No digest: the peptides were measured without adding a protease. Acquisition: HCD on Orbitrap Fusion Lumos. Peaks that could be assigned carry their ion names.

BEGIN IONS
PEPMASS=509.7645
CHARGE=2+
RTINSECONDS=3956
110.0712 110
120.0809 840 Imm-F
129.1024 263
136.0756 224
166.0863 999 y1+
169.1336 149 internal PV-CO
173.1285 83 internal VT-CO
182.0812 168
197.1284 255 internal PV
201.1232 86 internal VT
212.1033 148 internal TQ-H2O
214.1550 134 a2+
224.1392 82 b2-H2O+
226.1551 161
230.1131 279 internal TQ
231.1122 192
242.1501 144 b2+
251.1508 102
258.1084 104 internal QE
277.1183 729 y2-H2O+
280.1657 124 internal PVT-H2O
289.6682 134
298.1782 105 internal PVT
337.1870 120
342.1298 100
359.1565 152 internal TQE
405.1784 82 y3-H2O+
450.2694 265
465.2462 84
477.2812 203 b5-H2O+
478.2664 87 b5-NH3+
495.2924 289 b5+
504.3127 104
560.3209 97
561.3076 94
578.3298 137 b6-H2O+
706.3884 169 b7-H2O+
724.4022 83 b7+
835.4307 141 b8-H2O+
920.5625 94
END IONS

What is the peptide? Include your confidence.
QLGPVTQEF 0.99

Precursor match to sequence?
Theoretical m/z 509.7638; mass error +1.3 ppm.

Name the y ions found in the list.
y1.

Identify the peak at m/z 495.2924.
You are looking at b5+ at m/z 495.2924, which corresponds to the first 5 residues (QLGPV), charge 1+.

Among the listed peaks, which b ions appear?
b2, b5 and b7.